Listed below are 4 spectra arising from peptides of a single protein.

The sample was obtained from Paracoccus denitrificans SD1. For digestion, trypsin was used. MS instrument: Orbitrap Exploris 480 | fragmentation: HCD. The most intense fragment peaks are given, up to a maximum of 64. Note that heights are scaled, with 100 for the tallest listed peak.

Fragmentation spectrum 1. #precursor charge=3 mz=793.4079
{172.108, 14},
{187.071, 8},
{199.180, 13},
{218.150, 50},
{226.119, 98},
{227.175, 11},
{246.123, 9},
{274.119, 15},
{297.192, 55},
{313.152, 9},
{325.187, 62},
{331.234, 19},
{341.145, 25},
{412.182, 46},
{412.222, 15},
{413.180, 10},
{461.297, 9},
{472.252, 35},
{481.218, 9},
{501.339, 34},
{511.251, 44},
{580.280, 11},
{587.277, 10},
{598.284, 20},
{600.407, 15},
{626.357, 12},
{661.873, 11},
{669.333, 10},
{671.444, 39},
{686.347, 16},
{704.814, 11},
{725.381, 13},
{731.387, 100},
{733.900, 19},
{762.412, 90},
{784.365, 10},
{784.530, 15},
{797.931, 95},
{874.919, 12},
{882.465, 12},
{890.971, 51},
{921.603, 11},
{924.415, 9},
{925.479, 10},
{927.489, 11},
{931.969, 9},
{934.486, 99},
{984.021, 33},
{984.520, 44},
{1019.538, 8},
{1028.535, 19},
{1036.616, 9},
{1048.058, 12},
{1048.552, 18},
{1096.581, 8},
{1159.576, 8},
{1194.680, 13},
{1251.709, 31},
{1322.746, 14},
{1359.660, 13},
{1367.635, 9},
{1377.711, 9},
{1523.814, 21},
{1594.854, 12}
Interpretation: ADPGAVSWAGGSAGGTDHIAVGLIAK, confident, 99%
Peaks accounted for:
y24 3+: 731.387
y20 2+: 934.486
internal PGA: 226.119
y18 2+: 797.931
y17 2+: 762.412
internal PGAV: 325.187
y19 2+: 890.971
y2: 218.150
b5: 412.182
b6: 511.251
y21 2+ 13C: 984.520
y7: 671.444
y5: 501.339
y21 2+: 984.021
y13: 1251.709
b4: 341.145
y17: 1523.814
b7: 598.284
y16 2+: 733.900
y3: 331.234
y23 2+ 13C: 1048.552
y6: 600.407
y8: 784.530
internal PGAVS: 412.222
internal SW: 274.119
y14: 1322.746
y16-NH3 2+: 725.381
y12: 1194.680
internal LI-CO: 199.180
y23 2+: 1048.058
y18: 1594.854
y19-NH3 2+: 882.465
y13 2+: 626.357
y14 2+: 661.873
internal LI: 227.175
b8: 784.365
y20-H2O 2+: 925.479
y9 2+: 461.297
y10: 1036.616
internal SW-CO: 246.123
a4: 313.152
y24 2+: 1096.581
y22 2+: 1019.538
b2: 187.071

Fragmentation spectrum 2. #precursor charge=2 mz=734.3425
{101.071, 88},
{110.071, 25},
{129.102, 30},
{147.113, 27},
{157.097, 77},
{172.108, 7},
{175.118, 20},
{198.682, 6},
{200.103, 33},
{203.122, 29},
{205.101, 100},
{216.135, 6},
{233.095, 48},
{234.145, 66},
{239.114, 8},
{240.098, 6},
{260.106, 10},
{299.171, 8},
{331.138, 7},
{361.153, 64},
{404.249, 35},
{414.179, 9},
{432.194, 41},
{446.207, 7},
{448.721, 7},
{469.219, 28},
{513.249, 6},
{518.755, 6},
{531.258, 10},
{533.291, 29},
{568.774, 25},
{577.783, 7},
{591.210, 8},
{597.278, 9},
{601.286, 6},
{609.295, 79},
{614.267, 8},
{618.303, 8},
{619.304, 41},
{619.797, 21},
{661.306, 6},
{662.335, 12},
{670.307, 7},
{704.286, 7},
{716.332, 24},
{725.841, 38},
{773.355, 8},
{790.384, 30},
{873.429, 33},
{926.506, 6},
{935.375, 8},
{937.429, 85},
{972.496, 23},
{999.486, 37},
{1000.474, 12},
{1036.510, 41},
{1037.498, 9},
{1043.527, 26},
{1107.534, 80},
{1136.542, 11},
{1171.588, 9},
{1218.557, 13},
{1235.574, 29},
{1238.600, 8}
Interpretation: TMQAVM(ox)QEEGISK, confident, 99%
Peaks accounted for:
a2: 205.101
Q immonium: 101.071
y8: 937.429
y10: 1107.534
y11-H2O 2+: 609.295
y2: 234.145
b3: 361.153
b2: 233.095
y9: 1036.510
b4: 432.194
prec-NH3 2+: 725.841
y4: 404.249
y8-CH4SO: 873.429
internal QA: 200.103
y7: 790.384
y1-H2O: 129.102
y5: 533.291
y11: 1235.574
y8 2+: 469.219
y1: 147.113
y9-CH4SO: 972.496
y11-NH3: 1218.557
y6: 662.335
b5: 531.258
internal MQ: 260.106
y11-CH4SO: 1171.588
b4-H2O: 414.179
y11 2+: 618.303
y7-NH3: 773.355
internal QAV: 299.171
internal QAVM(ox): 446.207
internal QA-CO: 172.108
b5-H2O: 513.249
y2-H2O: 216.135
y9 2+: 518.755

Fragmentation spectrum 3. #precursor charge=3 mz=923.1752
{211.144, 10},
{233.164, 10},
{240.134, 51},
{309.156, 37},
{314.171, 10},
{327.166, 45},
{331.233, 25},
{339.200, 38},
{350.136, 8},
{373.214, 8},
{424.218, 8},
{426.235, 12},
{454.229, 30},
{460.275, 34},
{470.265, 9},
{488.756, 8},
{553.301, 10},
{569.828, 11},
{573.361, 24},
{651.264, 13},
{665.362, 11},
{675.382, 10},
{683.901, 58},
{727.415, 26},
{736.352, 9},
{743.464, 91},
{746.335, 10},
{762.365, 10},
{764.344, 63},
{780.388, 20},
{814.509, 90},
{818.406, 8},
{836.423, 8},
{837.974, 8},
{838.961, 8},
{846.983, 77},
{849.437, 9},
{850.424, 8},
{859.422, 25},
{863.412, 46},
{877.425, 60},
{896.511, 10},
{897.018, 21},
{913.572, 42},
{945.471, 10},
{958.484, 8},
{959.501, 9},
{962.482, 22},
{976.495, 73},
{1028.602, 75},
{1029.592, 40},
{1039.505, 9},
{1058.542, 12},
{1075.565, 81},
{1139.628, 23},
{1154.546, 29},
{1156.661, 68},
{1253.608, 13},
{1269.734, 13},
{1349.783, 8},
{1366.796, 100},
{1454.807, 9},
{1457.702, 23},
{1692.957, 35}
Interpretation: LTGEYEAIVVPAASPIQDVAGLIEALK, confident, 99%
Peaks accounted for:
y13: 1366.796
y7: 743.464
y8: 814.509
b10: 1075.565
y17 2+: 846.983
y10: 1028.602
b9: 976.495
y11: 1156.661
b7: 764.344
b8: 877.425
y13 2+: 683.901
internal PAA: 240.134
internal PAAS: 327.166
y9: 913.572
y21-NH3 2+: 1029.592
internal PIQ: 339.200
y17: 1692.957
y4: 460.275
internal PIQD: 454.229
y14 2+: 727.415
y3: 331.233
b8-H2O: 859.422
y5: 573.361
y11-NH3: 1139.628
y18 2+ 13C: 897.018
y12: 1269.734
internal SPIQ: 426.235
y11-H2O 2+: 569.828
y18 2+: 896.511
internal PI: 211.144
b7-H2O: 746.335
y13-NH3 2+: 675.382
internal EAI: 314.171
a7: 736.352
a8: 849.437
y13-NH3: 1349.783
internal GEY: 350.136
b9-H2O: 958.484
internal PAASP: 424.218
y17-H2O 2+: 837.974

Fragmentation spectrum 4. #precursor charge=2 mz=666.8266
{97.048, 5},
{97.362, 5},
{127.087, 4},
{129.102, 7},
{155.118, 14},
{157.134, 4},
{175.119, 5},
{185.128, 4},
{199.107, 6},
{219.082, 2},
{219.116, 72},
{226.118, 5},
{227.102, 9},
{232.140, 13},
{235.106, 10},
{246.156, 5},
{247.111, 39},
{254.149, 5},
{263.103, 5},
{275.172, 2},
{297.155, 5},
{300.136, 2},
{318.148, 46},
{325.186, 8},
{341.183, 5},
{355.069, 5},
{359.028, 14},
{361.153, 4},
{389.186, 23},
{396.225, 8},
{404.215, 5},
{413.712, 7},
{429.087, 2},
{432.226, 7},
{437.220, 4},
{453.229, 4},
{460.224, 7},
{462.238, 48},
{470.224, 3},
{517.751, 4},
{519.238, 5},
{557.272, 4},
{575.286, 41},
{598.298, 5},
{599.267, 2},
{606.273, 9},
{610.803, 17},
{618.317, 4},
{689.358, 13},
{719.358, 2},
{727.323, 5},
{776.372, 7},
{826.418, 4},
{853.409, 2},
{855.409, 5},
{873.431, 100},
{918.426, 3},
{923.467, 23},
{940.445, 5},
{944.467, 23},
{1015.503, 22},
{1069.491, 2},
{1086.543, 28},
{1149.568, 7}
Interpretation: M(ox)VAAAPGLSDEQK, confident, 99%
Peaks accounted for:
y8: 873.431
a2: 219.116
b3: 318.148
b2: 247.111
y11: 1086.543
y9: 944.467
b4: 389.186
y10: 1015.503
y5: 606.273
b5-CH4SO: 396.225
b4-CH4SO: 325.186
b5: 460.224
a5: 432.226
y1-H2O: 129.102
y7: 776.372
b3-CH4SO: 254.149
y4: 519.238
internal AAPG: 297.155
y3: 404.215
internal APG: 226.118
b6: 557.272
y8 2+: 437.220
internal PGLSD: 470.224
b3-H2O: 300.136
y2: 275.172
y6: 719.358
internal PGLSDE: 599.267

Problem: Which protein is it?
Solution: Uncharacterized protein UPF0065 (Pden_0308, A1AYS8).

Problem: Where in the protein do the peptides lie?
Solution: TMQAVMQEEGISK (40-52), LTGEYEAIVVPAASPIQDVAGLIEALK (111-137), ADPGAVSWAGGSAGGTDHIAVGLIAK (138-163), MVAAAPGLSDEQK (244-256).

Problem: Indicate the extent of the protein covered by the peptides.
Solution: 79/313 residues (25%).